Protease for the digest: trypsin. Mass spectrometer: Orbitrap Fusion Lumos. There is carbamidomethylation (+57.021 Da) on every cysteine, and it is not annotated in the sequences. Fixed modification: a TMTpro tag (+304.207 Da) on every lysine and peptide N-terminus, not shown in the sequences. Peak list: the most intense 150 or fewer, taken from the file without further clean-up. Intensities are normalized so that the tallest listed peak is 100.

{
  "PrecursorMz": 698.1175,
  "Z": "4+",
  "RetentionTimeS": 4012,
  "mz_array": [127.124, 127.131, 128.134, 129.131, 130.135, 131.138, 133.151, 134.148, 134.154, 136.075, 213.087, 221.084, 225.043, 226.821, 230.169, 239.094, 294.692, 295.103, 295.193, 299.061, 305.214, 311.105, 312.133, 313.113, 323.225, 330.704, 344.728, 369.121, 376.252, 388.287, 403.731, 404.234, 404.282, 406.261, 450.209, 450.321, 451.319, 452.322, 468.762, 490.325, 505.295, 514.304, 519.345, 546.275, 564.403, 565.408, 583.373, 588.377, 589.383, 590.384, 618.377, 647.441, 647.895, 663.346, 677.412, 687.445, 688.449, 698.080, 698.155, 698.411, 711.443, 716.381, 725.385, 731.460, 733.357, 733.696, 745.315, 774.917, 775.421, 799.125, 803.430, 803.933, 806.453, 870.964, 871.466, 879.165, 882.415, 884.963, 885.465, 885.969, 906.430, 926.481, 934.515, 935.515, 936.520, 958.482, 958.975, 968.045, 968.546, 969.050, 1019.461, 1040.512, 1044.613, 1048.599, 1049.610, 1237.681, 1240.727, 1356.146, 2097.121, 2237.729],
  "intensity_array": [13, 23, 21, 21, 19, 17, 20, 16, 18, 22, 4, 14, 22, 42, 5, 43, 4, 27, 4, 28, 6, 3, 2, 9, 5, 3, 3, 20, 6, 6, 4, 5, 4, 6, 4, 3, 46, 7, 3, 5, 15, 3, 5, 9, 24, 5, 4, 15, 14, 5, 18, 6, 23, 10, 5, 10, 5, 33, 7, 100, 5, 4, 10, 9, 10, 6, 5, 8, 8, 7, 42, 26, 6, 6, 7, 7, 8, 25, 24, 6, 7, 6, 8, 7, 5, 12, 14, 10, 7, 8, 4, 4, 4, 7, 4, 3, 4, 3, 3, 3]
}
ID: TGEQFERPVTVGYM[Oxidation]YM[Oxidation]LK - 0.99
Mods: oxidation on M14 and oxidation on M16 | Calculated mass: 2788.4425 Da | Matched intensity: 39% | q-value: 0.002 | Observed mass: 2788.441 Da | Order not fixed by the main ion series: G2-T10
Marked peaks:
mz,ion
451.319,y(1) +K
564.403,y(2) +L
711.443,y(3) +M[Oxidation]
406.261,b(1) +T
725.385,b(10)^2
774.917,b(11)^2 +V
803.430,b(12)^2 +G
884.963,b(13)^2 +Y
958.482,b(14)^2 +M[Oxidation]
647.441,y(3)-CH4SO
716.381,b(10)-H2O^2
136.075,immonium Y
305.214,cleaved tag
127.124,reporter ion
127.131,reporter ion
128.134,reporter ion
129.131,reporter ion
130.135,reporter ion
131.138,reporter ion
133.151,reporter ion
134.148,reporter ion
134.154,reporter ion
452.322,y(1) 13C
565.408,y(2) 13C
775.421,b(11)^2 13C
803.933,b(12)^2 13C
885.465,b(13)^2 13C
885.969,b(13)^2 13C2
958.975,b(14)^2 13C
Apparently also in the isolation window: TLSAEQIQEVVHK/3 at m/z 697.41, with b(2) 519.345, y(2) 588.377, b(4) 677.412, y(3) 687.445, b(5) 806.453, b(6) 934.515